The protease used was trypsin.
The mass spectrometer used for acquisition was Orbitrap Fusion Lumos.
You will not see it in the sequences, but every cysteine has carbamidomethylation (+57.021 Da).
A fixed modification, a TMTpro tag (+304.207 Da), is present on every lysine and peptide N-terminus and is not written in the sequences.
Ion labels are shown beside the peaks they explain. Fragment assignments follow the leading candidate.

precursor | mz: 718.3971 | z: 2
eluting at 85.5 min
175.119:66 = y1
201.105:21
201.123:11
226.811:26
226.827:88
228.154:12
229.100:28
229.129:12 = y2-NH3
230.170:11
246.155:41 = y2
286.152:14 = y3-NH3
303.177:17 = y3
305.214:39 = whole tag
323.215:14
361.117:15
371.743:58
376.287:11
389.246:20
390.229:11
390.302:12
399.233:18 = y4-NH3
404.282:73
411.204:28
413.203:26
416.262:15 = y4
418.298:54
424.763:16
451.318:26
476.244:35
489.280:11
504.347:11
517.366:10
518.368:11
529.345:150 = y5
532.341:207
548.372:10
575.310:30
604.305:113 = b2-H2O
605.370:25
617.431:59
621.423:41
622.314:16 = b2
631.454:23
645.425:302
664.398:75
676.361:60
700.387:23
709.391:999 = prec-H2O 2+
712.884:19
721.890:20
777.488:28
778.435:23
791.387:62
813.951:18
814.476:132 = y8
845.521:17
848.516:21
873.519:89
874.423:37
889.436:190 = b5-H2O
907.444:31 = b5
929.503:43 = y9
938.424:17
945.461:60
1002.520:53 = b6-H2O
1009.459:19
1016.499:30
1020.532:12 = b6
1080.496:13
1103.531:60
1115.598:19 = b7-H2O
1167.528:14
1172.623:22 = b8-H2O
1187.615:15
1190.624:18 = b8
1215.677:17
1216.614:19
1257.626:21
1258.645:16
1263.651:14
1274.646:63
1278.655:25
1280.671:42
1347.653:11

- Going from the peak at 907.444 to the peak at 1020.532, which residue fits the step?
  The interval measures 113.088 and matches leucine or isoleucine (L/I), residue mass 113.084.

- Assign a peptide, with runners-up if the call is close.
  W[+15.9949]DLGDIIGAR (high)